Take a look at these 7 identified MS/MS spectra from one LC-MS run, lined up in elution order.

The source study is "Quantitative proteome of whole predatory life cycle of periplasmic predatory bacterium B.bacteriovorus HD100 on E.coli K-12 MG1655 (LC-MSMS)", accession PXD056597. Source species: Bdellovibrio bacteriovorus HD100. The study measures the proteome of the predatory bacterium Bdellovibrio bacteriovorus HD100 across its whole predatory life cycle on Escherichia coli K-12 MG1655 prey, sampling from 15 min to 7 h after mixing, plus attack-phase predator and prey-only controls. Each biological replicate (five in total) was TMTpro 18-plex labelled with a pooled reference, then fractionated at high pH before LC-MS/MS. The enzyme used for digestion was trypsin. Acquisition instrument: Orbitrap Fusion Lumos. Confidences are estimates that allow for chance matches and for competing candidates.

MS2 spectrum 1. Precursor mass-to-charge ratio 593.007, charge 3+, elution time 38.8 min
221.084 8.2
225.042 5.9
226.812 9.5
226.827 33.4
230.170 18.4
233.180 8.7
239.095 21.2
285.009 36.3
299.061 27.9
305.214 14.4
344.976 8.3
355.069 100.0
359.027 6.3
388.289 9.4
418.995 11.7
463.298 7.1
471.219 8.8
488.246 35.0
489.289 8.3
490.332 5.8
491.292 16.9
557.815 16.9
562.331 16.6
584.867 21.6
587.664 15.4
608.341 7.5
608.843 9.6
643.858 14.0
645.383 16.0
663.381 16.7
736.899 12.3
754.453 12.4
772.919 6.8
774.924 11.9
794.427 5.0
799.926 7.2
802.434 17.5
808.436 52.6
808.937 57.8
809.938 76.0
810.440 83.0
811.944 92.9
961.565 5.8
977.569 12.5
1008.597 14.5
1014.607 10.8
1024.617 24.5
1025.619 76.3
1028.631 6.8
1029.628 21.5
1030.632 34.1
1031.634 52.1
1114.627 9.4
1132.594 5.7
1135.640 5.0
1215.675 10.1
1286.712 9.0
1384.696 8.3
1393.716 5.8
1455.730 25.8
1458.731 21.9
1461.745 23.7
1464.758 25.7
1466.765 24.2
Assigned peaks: y_4 488.246, y_6 977.569, y_6 2+ 489.289, y_7 1114.627, y_7 2+ 557.815, y_8 1215.675, y_8 2+ 608.341, y_9 1286.712, y_9 2+ 643.858, b_1 491.292, b_2 562.331, b_3 663.381, b_6 2+ 645.383, y_4-NH3 471.219, a_1 463.298, intact tag 305.214, y_8 2+ M+1 608.843
Candidate: [+304.2071]-WATHGK[+304.2071]PSER (0.90)
Order not shown by the fragments: G5-K6, P7-R10

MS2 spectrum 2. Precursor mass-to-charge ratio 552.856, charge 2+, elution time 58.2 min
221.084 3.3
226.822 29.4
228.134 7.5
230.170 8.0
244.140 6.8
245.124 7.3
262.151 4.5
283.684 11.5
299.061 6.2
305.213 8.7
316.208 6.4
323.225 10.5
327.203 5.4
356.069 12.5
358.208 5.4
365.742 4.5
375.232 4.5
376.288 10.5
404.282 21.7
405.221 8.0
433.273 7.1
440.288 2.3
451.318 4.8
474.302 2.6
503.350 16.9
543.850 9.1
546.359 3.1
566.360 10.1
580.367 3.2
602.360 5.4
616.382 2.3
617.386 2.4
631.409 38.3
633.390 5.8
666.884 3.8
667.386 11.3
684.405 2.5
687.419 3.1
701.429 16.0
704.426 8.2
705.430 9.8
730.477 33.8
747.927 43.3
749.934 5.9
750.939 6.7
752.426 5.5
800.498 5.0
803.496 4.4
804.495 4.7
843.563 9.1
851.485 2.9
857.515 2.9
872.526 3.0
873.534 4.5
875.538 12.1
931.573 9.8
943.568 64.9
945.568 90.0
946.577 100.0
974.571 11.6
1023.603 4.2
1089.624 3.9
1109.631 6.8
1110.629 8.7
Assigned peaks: y_2 262.151, y_3 375.232, y_4 474.302, y_5 602.360, y_6 701.429, b_1 404.282, b_2 503.350, b_3 631.409, b_4 730.477, b_5 843.563, y_2-H2O 244.140, y_2-NH3 245.124, y_3-NH3 358.208, y_6-NH3 684.405, a_1 376.288, parent-H2O 2+ 543.850, int VQV 327.203, int VQVL 440.288, intact tag 305.213
Candidate: [+304.2071]-VVQVLSR (0.99)
Order not shown by the fragments: S6-R7

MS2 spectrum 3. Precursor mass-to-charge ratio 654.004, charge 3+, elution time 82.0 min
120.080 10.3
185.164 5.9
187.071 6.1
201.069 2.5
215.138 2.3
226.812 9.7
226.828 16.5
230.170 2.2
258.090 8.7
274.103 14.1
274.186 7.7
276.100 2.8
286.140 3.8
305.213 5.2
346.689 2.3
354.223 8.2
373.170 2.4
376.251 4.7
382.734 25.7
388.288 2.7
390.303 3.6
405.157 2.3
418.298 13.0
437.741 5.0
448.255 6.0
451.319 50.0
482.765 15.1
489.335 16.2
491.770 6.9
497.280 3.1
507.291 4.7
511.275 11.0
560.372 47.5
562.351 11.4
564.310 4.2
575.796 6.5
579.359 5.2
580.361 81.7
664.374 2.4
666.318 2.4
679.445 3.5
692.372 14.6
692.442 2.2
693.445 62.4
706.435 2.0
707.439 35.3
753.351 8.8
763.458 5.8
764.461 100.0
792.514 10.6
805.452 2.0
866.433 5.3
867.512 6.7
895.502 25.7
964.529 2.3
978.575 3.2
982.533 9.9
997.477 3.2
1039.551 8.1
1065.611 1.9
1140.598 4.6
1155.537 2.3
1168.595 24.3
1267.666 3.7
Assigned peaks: y_2 274.186, y_5 666.318, y_6 753.351, y_7 866.433, y_8 997.477, y_10 1155.537, b_1 376.251, b_2 507.291, b_3 564.310, b_4 692.372, b_5 805.452, a_4 664.374, intact tag 305.213
Candidate: [+304.2071]-AMGQISAMLSYNDVR (0.90)
Order not shown by the fragments: S6-A7, Y11-D13, V14-R15
Likely interfering peptide: [+304.2071]-LAAFGMSGEVIEK[+304.2071] (3+, m/z 654.04): y_1 451.319, b_2 489.335, b_3 560.372, y_2 580.361, y_3 693.445, b_4 707.439, b_5 764.461, y_4 792.514, b_6 895.502, y_6 978.575, b_7 982.533, b_8 1039.551, y_7 1065.611, b_9 1168.595, b_10 1267.666

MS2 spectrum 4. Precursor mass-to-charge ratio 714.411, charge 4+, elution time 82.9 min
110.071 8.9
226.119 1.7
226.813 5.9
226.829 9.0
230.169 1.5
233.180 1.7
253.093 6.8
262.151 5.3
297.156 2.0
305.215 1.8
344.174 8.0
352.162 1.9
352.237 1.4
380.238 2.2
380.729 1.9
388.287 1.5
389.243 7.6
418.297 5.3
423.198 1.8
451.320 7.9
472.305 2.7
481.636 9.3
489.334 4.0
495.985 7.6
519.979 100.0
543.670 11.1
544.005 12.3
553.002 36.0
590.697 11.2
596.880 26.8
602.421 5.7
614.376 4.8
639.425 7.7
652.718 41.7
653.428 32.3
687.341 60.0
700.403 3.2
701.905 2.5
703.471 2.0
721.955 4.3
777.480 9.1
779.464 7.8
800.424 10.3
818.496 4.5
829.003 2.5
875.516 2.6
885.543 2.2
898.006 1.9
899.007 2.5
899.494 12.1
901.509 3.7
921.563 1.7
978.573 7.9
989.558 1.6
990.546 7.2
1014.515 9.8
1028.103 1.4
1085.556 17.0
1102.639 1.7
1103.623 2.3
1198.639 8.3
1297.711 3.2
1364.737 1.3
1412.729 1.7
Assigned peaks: y_2 262.151, y_6 687.341, y_6 2+ 344.174, y_7 800.424, y_8 899.494, y_9 1014.515, y_10 1085.556, y_11 1198.639, y_12 1297.711, y_13 1412.729, b_1 418.297, b_6 2+ 596.880, b_7 2+ 653.428, b_8 2+ 721.955, b_8 3+ 481.636, b_9 2+ 779.464, b_9 3+ 519.979, b_10 2+ 829.003, b_10 3+ 553.002, b_11 2+ 885.543, b_11 3+ 590.697, b_12 3+ 614.376, b_13 2+ 978.573, b_13 3+ 652.718, b_14 2+ 1028.103, int HD 253.093, int PAQ 297.156, int HDV 352.162, int GIHD 423.198, imm. H 110.071, intact tag 305.215
Candidate: [+304.2071]-LGDK[+304.2071]LGIHDVIADVIPAQESR (0.99)
Order not shown by the fragments: G2-G6, P16-E19, S20-R21

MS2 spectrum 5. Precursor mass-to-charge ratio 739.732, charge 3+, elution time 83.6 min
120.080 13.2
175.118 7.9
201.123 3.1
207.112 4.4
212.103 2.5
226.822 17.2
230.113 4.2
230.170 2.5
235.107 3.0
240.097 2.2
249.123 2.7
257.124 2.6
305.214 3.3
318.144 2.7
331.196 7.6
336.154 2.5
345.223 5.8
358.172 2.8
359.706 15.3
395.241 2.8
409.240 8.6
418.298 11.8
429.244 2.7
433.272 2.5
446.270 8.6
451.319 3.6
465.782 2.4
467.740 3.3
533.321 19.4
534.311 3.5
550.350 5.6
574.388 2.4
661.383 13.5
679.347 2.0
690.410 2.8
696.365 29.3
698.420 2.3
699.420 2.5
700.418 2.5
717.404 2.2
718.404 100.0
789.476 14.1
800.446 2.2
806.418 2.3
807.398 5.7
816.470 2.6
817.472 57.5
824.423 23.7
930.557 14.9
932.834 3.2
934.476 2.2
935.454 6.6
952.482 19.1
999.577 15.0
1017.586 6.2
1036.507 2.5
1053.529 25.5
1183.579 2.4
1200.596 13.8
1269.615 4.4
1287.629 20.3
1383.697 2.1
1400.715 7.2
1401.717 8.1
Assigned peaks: y_1 175.118, y_3 345.223, y_4 446.270, y_6 696.365, y_7 824.423, y_8 952.482, y_9 1053.529, y_10 1200.596, y_11 1287.629, y_12 1400.715, b_1 418.298, b_2 533.321, b_3 661.383, b_4 718.404, b_5 817.472, b_6 930.557, b_7 1017.586, y_4-NH3 429.244, y_7-H2O 806.418, y_7-NH3 807.398, y_8-H2O 934.476, y_8-NH3 935.454, y_8-H2O 2+ 467.740, y_9-NH3 1036.507, y_10-NH3 1183.579, y_11-H2O 1269.615, y_12-NH3 1383.697, b_5-NH3 800.446, b_7-H2O 999.577, a_4 690.410, a_5 789.476, int LS 201.123, int SF-CO 207.112, int TQ-H2O 212.103, int TQ 230.113, int SF 235.107, int FT 249.123, int QQ 257.124, int SFT-H2O 318.144, int SFT 336.154, int TQQ 358.172, imm. F 120.080, intact tag 305.214, y_12 M+1 1401.717
Candidate: [+304.2071]-LDQGVLSFTQQYSTGLR (0.99)
Order not shown by the fragments: Y12-S13, G15-L16

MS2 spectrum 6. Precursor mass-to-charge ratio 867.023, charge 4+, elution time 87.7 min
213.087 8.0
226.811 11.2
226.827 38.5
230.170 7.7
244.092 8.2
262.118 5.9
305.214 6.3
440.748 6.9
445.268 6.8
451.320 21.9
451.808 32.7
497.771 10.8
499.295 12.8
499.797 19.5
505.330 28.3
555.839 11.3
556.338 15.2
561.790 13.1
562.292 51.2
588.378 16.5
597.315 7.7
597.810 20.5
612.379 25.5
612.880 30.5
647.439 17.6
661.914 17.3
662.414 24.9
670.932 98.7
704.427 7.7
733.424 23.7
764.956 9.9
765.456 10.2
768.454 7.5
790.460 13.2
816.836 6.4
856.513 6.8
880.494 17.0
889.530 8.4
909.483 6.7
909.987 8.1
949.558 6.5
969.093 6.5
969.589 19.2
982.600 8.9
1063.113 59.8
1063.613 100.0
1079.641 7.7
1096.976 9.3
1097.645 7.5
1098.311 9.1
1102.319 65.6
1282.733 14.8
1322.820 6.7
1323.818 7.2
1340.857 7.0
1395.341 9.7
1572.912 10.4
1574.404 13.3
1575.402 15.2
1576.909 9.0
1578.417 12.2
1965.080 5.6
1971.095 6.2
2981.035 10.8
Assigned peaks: y_1 451.320, y_3 647.439, y_5 2+ 451.808, y_9 1340.857, y_9 2+ 670.932, y_15 2+ 969.093, b_5 790.460, b_6 889.530, b_11 2+ 764.956, b_17 2+ 1063.113, y_9-NH3 1323.818, y_9-NH3 2+ 662.414, intact tag 305.214, b_11 2+ M+1 765.456, b_17 2+ M+1 1063.613
Candidate: [+304.2071]-SEGVIVEQIIRPTGLIDPIVEVRPVK[+304.2071] (0.90)
Order not shown by the fragments: S1-I5, E7-R11, P12-D17, P18-E21, V22-R23, P24-V25

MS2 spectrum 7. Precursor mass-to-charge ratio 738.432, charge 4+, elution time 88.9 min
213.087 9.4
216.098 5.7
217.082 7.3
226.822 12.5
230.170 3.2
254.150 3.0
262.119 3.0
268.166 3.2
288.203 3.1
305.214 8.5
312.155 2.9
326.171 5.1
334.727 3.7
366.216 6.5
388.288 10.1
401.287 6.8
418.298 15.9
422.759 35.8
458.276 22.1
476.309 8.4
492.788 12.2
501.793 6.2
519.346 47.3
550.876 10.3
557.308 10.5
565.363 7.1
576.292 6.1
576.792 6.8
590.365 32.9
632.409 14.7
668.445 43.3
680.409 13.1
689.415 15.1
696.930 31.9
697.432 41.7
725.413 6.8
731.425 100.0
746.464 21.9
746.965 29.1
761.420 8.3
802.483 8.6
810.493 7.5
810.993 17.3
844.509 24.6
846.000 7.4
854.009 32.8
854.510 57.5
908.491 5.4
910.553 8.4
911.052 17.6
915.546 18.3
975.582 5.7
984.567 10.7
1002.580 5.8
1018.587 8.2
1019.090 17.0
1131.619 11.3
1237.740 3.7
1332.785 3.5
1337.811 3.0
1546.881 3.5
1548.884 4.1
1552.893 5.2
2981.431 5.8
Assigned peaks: y_2 288.203, y_3 401.287, y_6 668.445, y_6 2+ 334.727, y_7 2+ 550.876, y_8 2+ 632.409, y_9 2+ 696.930, y_10 2+ 746.464, y_11 2+ 810.493, y_12 2+ 854.009, y_13 2+ 910.553, y_15 2+ 1018.587, b_1 418.298, b_2 519.346, b_4 731.425, b_5 844.509, b_6 915.546, b_7 1002.580, b_8 1131.619, b_7-H2O 984.567, int PD 213.087, int SQ 216.098, int SE 217.082, int PAV 268.166, int PDL 326.171, int EYK[+304.2071] 725.413, intact tag 305.214, y_9 2+ M+1 697.432, y_10 2+ M+1 746.965, y_12 2+ M+1 854.510, y_13 2+ M+1 911.052, y_15 2+ M+1 1019.090
Candidate: [+304.2071]-LTPDLASELSQVEYK[+304.2071]PAVLLR (0.99)
Order not shown by the fragments: P3-D4, P16-V18, L20-R21